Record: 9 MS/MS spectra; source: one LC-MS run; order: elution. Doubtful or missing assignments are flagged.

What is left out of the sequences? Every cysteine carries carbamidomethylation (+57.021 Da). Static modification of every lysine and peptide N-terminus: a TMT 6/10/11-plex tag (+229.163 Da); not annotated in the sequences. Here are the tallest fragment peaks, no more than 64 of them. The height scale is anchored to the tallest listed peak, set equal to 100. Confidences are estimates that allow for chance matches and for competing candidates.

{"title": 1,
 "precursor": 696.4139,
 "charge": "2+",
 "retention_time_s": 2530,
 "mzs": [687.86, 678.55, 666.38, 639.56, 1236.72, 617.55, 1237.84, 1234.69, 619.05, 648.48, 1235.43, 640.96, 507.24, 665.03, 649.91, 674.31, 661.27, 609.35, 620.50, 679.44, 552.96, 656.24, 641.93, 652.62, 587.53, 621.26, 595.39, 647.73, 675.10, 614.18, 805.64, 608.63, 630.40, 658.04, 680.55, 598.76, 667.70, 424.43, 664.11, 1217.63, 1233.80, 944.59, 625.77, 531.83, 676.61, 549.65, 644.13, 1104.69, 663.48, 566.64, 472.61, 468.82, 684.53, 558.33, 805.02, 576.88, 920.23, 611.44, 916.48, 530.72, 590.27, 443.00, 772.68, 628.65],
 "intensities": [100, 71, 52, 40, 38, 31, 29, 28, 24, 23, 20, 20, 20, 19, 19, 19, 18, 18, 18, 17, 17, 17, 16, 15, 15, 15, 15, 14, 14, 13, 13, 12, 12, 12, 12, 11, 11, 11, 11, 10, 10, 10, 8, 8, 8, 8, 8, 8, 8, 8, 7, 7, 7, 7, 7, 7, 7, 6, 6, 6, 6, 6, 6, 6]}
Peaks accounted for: 620.50 -> y5+, 805.64 -> y7+ +NA, 587.53 -> b1+ +K, 772.68 -> b3+ +NA, 944.59 -> b5+ +AT, 1104.69 -> b6+ +C, 1217.63 -> b7+ +I, 674.31 -> y6-NH3+, 684.53 -> b2-NH3+, 687.86 -> prec-H2O++
Candidate: KNAATCIR
How sure: 70%
Alternatives: something unlisted (30%)
Precursor neutral mass: 1390.813 Da

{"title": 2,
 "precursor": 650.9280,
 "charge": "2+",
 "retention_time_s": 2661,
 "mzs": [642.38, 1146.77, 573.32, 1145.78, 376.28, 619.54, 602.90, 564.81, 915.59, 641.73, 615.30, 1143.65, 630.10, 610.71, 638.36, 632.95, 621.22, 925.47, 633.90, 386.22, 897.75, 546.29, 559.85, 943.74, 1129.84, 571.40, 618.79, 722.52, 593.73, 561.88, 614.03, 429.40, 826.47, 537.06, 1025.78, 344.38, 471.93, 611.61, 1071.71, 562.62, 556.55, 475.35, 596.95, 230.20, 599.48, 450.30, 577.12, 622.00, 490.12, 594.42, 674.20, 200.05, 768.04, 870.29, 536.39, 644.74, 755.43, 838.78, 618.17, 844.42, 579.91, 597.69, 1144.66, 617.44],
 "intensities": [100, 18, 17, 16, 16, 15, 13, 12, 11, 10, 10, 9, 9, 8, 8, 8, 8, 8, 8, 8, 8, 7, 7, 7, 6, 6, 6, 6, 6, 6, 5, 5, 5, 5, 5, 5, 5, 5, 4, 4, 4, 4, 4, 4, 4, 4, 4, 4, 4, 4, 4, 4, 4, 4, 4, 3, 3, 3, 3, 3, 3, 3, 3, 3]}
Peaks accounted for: 376.28 -> y1+ +K, 475.35 -> y2+ +V, 546.29 -> y3+ +A, 844.42 -> y6+ +VAQ, 915.59 -> y7+ +A, 386.22 -> b1+ +R, 755.43 -> b5+, 826.47 -> b6+ +A, 925.47 -> b7+ +V, 641.73 -> prec-H2O++
Candidate: RAVAQAVK
How sure: 90%
Alternatives: -
Elemental formula: C52[13C]8H107N15[15N]2O14
Precursor error: +1.7 ppm
Share of listed intensity explained: 15%
Protein: Exosome complex exonuclease RRP44 (PAPYR_4419, A0ABQ8ULG3)
Position in protein: 1095-1102
Organism: Paratrimastix pyriformis
Precursor neutral mass: 1299.841 Da
Residues the ladder does not order: V3-Q5

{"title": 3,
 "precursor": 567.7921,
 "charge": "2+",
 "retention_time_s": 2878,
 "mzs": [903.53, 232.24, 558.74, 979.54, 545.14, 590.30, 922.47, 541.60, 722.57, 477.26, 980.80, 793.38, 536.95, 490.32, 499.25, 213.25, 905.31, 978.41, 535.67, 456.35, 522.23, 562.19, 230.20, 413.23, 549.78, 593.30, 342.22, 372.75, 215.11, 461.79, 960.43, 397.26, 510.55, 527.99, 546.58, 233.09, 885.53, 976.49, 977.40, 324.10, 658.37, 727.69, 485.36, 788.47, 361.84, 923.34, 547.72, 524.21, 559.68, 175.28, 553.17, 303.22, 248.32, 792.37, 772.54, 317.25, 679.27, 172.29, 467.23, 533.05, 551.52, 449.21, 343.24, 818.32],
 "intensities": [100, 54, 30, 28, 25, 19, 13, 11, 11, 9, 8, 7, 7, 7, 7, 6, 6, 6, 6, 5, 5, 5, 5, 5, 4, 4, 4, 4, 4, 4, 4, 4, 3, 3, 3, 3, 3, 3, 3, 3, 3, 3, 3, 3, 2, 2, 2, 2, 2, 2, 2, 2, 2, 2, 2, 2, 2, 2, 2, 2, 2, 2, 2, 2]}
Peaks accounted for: 175.28 -> y1+ +R, 232.24 -> y2+ +G, 545.14 -> y5+ +PTD, 658.37 -> y6+ +I, 317.25 -> b1+ +S, 477.26 -> b2+ +C, 590.30 -> b3+ +I, 788.47 -> b5+ +PT, 903.53 -> b6+ +D, 960.43 -> b7+ +G, 215.11 -> y2-NH3+, 885.53 -> b6-H2O+, 558.74 -> prec-H2O++
Candidate: SCIPTDGR
How sure: 90%
Alternatives: -
Elemental formula: C43[13C]4H80N13[15N]O16S
Precursor error: -0.5 ppm
Share of listed intensity explained: 53%
Precursor neutral mass: 1133.570 Da
Residues the ladder does not order: P4-T5

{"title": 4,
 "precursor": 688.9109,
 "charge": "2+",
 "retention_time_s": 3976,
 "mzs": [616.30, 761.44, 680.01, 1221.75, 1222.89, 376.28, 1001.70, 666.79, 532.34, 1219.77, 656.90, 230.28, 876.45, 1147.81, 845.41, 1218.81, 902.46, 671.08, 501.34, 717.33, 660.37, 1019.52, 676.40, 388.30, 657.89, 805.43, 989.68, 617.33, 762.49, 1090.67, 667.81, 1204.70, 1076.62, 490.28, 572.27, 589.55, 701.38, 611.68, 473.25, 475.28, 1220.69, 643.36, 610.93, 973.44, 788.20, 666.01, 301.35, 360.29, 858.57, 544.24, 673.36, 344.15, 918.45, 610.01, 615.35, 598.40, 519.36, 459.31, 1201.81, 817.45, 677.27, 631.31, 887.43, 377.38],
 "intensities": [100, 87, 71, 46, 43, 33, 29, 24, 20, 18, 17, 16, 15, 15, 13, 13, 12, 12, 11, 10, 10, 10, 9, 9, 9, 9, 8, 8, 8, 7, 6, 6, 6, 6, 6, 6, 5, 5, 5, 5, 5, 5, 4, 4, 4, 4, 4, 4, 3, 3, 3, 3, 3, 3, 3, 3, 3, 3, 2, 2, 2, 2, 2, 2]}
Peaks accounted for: none made
Candidate: unassigned
Precursor neutral mass: 1375.807 Da

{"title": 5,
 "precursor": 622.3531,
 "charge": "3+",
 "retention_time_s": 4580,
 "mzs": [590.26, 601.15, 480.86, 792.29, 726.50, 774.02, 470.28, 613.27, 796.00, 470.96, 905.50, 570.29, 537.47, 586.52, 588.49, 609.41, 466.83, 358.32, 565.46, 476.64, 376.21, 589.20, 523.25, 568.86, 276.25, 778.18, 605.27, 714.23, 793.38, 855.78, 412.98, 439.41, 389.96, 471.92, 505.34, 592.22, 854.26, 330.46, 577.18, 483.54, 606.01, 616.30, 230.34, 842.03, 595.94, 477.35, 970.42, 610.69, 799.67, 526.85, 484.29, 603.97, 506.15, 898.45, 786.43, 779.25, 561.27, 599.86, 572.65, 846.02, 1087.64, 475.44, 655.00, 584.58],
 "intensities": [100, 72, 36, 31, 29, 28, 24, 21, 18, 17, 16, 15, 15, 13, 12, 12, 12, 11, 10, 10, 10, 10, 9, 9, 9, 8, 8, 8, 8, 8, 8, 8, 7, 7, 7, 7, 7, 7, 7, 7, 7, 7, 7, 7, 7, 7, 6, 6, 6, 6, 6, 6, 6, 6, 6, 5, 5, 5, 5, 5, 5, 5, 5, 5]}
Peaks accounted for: 276.25 -> y2+ +TR, 577.18 -> y5+ +ATE, 792.29 -> y8+ +GSA, 905.50 -> y9+ +L, 570.29 -> y11++ +PH, 606.01 -> y12++ +A, 726.50 -> b5+, 480.86 -> b7++ +PH, 537.47 -> b8++ +L, 609.41 -> b10++ +GS, 846.02 -> b15++, 793.38 -> y8+ isotope
Candidate: NVVLAPHLGSAATETR
How sure: 90%
Alternatives: -
Elemental formula: C78[13C]4H138N23[15N]O25
Precursor error: +0.3 ppm
Share of listed intensity explained: 24%
Protein: Glyoxylate reductase (PAPYR_9595, A0ABQ8UBM3)
Position in protein: 264-279
Organism: Paratrimastix pyriformis
Precursor neutral mass: 1864.037 Da
Residues the ladder does not order: N1-L4, P6-H7, G9-S10, A12-E14

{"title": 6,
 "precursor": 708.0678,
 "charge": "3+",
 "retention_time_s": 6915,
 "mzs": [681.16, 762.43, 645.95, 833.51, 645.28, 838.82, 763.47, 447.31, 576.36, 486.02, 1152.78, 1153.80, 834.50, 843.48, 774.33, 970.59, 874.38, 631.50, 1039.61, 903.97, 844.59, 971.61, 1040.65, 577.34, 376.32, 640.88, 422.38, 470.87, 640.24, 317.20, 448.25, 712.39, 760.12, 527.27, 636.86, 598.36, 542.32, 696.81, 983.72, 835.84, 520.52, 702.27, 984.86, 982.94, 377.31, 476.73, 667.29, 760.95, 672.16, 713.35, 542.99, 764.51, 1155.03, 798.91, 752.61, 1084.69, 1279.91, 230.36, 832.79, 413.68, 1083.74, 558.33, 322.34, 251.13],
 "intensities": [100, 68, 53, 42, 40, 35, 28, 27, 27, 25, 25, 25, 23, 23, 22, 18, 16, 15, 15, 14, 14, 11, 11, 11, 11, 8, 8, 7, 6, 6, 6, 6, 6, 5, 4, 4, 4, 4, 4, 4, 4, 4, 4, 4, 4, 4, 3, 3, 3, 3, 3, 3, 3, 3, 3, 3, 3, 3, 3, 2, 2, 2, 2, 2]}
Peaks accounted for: none made
Candidate: no confident match
Precursor neutral mass: 2121.182 Da

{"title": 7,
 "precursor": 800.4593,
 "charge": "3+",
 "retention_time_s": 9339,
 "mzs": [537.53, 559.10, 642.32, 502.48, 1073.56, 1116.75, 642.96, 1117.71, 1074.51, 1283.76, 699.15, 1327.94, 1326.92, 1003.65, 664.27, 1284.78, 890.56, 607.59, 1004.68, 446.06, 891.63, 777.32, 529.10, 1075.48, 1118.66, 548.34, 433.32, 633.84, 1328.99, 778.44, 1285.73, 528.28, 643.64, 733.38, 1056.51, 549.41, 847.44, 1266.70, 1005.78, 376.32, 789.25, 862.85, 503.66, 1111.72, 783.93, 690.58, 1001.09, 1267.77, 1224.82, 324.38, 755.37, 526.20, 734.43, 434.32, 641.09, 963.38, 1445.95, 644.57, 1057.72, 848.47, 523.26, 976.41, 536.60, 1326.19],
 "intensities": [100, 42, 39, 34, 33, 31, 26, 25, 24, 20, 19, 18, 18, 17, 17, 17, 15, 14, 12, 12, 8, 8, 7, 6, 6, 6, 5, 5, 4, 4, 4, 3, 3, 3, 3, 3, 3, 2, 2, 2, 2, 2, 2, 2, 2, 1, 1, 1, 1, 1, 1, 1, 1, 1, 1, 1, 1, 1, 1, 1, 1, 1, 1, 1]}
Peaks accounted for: none made
Candidate: no peptide assigned
Precursor neutral mass: 2398.356 Da

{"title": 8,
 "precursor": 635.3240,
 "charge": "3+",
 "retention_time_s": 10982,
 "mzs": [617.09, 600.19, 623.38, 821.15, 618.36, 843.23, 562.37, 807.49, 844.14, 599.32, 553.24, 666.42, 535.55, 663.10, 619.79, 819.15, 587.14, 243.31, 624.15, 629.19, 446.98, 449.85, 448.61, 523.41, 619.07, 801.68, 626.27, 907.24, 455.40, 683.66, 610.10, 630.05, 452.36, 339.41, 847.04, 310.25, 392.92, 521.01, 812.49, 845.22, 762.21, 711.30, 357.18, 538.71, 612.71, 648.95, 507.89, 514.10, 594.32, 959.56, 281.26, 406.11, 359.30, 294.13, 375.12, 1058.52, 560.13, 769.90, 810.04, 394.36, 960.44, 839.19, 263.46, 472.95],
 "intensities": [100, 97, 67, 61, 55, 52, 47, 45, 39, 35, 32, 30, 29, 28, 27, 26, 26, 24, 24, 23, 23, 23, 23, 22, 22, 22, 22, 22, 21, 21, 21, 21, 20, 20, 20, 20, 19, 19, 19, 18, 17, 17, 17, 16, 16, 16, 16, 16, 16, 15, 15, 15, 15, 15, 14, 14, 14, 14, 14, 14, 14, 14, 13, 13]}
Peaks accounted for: none made
Candidate: no reliable match
Precursor neutral mass: 1902.950 Da

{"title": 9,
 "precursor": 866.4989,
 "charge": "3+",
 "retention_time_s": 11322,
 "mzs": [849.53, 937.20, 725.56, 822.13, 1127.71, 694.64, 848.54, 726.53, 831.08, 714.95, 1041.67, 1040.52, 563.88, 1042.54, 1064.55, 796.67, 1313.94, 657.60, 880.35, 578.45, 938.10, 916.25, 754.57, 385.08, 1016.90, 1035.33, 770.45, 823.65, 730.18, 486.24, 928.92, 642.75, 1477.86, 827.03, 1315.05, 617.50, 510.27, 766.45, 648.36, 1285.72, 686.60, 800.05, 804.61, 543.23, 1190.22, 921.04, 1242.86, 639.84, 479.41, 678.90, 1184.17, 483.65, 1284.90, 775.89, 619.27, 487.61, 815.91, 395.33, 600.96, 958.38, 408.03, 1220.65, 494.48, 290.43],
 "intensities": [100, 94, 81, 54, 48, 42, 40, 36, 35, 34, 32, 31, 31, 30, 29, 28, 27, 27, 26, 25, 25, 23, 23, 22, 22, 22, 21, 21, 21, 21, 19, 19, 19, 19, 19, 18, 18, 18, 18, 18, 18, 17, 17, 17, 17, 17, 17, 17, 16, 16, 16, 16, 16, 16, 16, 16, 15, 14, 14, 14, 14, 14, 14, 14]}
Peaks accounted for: 725.56 -> y7+, 1040.52 -> y10+ +SDI, 1284.90 -> y12+ +PF, 1127.71 -> b9+, 1242.86 -> b10+ +D, 1313.94 -> b11+ +A, 657.60 -> b11++, 937.20 -> b16++, 1184.17 -> b21++, 770.45 -> b13-H2O++, 726.53 -> y7+ isotope, 1315.05 -> b11+ isotope
Candidate: LTSLALEGLDAPFSDIPLGLLGR
How sure: 55%
Alternatives: something unlisted (45%)
Precursor neutral mass: 2596.475 Da

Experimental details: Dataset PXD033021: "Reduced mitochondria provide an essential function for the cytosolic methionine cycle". Source organism: Paratrimastix pyriformis. Experimental condition: material: cells; tmt channels: differential centrifugation subcellular fractions (LOPIT). The protease used was trypsin. The peptide ions were fragmented by CID; the mass spectrometer was Orbitrap Fusion. The fragment scans are low resolution (about ±0.5 m/z).